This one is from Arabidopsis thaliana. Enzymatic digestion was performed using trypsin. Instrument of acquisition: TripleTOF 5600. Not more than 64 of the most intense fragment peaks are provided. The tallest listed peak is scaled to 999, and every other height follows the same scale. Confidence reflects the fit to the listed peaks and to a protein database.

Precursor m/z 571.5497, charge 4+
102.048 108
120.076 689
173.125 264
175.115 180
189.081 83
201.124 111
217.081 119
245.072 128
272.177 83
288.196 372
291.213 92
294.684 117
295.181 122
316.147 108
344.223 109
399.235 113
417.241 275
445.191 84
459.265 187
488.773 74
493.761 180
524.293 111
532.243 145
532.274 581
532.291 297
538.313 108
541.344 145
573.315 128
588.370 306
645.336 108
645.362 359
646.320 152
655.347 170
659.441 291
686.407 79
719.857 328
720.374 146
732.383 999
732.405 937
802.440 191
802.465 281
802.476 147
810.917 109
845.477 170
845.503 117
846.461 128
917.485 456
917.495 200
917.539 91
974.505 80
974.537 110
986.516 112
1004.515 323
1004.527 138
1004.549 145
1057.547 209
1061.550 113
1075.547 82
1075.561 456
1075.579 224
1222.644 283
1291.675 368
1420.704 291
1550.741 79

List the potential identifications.
[iTRAQ4plex]-K[iTRAQ4plex]GNVDDSAFSEISIDELR, probability 99%

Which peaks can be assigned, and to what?
417.24 [y3]; 532.27 [y4]; 645.36 [y5]; 732.38 [y6]; 845.48 [y7]; 974.51 [y8]; 1061.55 [y9]; 588.37 [b3]; 294.68 [b3++]; 344.22 [b4++]; 802.47 [b5]; 917.50 [b6]; 1004.53 [b7]; 1075.56 [b8]; 1222.64 [b9]; 655.35 [b10++]; 719.86 [b11++]; 399.24 [y3-H2O]; 986.52 [b7-H2O]; 493.76 [b7-H2O++]; 1057.55 [b8-H2O]; 1291.68 [b10-H2O]; 646.32 [b10-H2O++]; 1420.70 [b11-H2O]; 810.92 [b13-H2O++]; 201.12 [internal IS]; 217.08 [internal SE]; 445.19 [internal SIDE]